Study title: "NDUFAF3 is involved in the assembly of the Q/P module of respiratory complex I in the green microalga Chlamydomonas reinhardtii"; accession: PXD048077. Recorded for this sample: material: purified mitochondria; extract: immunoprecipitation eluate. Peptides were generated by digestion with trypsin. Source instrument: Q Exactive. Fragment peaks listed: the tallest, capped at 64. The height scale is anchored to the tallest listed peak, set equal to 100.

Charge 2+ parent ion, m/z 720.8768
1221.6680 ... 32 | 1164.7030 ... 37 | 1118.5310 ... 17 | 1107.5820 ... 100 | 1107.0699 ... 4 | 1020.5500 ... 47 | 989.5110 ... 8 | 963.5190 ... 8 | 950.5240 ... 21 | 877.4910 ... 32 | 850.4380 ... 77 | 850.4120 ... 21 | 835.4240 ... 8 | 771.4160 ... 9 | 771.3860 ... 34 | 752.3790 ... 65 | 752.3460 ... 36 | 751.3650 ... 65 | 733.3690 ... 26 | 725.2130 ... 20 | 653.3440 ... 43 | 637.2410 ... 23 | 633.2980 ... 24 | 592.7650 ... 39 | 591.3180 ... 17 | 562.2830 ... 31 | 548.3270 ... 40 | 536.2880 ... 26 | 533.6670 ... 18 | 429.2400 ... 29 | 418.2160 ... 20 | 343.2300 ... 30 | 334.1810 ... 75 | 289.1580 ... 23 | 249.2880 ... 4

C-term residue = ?
R (arginine).

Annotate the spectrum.
536.2880: y4 | 751.3650: y6 | 850.4380: y7 | 963.5190: y8 | 1020.5500: y9 | 1107.5820: y10 | 334.1810: b3 | 591.3180: b6 | 733.3690: y6-H2O

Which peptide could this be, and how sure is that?
1. GYLSGIVNTVFDR (prob. 99%)